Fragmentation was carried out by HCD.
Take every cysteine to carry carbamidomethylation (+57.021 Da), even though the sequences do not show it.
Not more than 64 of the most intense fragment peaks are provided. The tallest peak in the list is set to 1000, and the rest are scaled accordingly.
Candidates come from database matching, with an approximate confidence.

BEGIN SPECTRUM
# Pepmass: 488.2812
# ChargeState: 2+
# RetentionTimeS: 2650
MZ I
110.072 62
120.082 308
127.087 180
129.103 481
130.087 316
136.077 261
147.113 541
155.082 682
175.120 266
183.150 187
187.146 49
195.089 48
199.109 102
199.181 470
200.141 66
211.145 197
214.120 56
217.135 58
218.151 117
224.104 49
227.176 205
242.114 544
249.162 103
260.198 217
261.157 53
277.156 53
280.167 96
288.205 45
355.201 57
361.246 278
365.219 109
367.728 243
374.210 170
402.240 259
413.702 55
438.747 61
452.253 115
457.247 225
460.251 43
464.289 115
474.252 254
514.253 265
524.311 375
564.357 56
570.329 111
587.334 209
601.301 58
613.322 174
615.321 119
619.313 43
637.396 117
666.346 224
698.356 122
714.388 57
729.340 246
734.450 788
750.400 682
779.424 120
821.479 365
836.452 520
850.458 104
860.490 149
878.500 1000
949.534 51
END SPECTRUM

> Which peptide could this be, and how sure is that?
PGSPLYTIK (prob. 0.99)

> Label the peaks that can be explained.
147.113 = y1, 260.198 = y2, 361.246 = y3, 524.311 = y4, 637.396 = y5, 734.450 = y6, 367.728 = y6++, 821.479 = y7, 878.500 = y8, 155.082 = b2, 242.114 = b3, 452.253 = b5, 615.321 = b6, 129.103 = y1-H2O, 130.087 = y1-NH3, 402.240 = y7-H2O++, 860.490 = y8-H2O, 224.104 = b3-H2O, 698.356 = b7-H2O, 127.087 = a2, 214.120 = a3, 183.150 = int. PL-CO, 211.145 = int. PL, 249.162 = int. LY-CO, 277.156 = int. LY, 355.201 = int. GSPL, 374.210 = int. PLY, 136.077 = imm Y